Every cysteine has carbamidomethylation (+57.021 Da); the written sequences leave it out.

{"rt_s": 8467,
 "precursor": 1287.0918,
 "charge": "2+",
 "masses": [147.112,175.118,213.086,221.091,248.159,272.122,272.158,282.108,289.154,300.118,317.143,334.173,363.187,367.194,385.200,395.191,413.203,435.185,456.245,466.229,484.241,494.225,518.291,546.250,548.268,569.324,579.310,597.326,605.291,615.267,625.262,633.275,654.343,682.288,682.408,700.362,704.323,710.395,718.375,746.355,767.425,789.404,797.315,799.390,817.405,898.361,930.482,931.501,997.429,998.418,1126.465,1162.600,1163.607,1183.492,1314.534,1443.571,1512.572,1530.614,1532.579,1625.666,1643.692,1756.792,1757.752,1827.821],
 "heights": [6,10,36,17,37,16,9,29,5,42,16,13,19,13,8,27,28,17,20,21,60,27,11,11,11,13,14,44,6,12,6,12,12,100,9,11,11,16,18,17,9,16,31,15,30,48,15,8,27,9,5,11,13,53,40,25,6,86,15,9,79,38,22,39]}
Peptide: YGLPDSLAILSEMGEVTDGMMDTK, 99%
Modified residues: none; Molecular formula: C109H177N25O40S3; Theoretical neutral mass: 2572.1747 Da; Explained intensity: 69%; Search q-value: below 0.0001; Taxon: Homo sapiens
Peak assignments:
y1: 147.112
PD internal: 213.086
b2: 221.091
y2: 248.159
SLA internal: 272.158
PDS-H2O internal: 282.108
PDS internal: 300.118
b3: 334.173
y3: 363.187
LPDS internal: 413.203
PDSLA internal: 484.241
y4: 494.225
b5: 546.250
a6: 605.291
b6-H2O: 615.267
y5: 625.262
b6: 633.275
y6: 682.288
y7: 797.315
b8-H2O: 799.390
b8: 817.405
y8: 898.361
b9: 930.482
y9: 997.429
y10: 1126.465
y11: 1183.492
y12: 1314.534
y13: 1443.571
y14: 1530.614
y15-H2O: 1625.666
y15: 1643.692
y16: 1756.792
y17: 1827.821

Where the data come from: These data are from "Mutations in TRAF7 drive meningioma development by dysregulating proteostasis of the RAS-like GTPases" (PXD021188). Organism of origin: Homo sapiens. Protein digestion was performed with trypsin. Note that the instrument was Q Exactive HF.